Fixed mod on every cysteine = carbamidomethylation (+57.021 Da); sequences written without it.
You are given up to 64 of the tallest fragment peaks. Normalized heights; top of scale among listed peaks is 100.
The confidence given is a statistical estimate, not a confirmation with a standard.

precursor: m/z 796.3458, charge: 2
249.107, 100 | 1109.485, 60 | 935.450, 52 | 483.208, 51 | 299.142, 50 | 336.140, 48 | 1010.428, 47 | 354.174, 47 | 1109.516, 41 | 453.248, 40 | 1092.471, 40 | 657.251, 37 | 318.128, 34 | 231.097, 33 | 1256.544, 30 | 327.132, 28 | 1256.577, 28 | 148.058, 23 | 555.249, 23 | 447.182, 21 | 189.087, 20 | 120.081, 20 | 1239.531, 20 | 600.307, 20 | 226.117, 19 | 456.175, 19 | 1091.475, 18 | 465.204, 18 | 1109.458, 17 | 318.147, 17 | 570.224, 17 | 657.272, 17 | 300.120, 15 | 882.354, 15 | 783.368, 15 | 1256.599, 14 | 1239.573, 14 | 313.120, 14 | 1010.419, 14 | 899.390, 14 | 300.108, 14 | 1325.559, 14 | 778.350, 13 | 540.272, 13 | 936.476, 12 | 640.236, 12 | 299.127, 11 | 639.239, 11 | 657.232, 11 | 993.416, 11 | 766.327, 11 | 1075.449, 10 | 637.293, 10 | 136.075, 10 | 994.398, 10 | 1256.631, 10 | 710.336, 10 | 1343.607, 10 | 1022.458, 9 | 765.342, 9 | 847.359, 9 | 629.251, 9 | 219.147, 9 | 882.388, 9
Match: YYENSPQQVFSTE
Confidence in the match: very high, 99%
PTMs: none | Chemical formula: C71H98N16O26 | Monoisotopic mass: 1590.6838 Da | Share of listed intensity explained: 65% | Bonds covered: 10 of 12 | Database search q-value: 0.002 | Taxon: Homo sapiens | Neutral mass: 1590.677 Da
Peak assignments: y2 (249.107); b9 (1109.485); y8 (935.450); y4 (483.208); a2 (299.142); y3 (336.140); internal PQQ (354.174); internal PQQV (453.248); b9-NH3 (1092.471); b5 (657.251); y3-H2O (318.128); y2-H2O (231.097); b10 (1256.544); b2 (327.132); y1 (148.058); internal ST (189.087); imm. F (120.081); b10-NH3 (1239.531); internal PQ (226.117); b3 (456.175); b9-H2O (1091.475); y4-H2O (465.204); b4 (570.224); b7 (882.354); b8 (1010.419); b11-H2O (1325.559); b5-NH3 (640.236); b5-H2O (639.239); imm. Y (136.075); y6 (710.336); b11 (1343.607); a5 (629.251)

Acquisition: The sample was taken from Homo sapiens. Untargeted peptidomics of human citrate plasma to examine how circulating peptides change with SARS-CoV-2 infection and COVID-19 severity. Plasma from severe and mildly symptomatic hospitalised COVID-19 patients was compared with SARS-CoV-2 negative controls. Recorded for this sample: material: citrate plasma; extract: peptides (anion exchange enrichment, C18 SPE); clinical group: SARS-CoV-2 negative control. No protease was added before measurement. The mass spectrometer was Q Exactive Plus.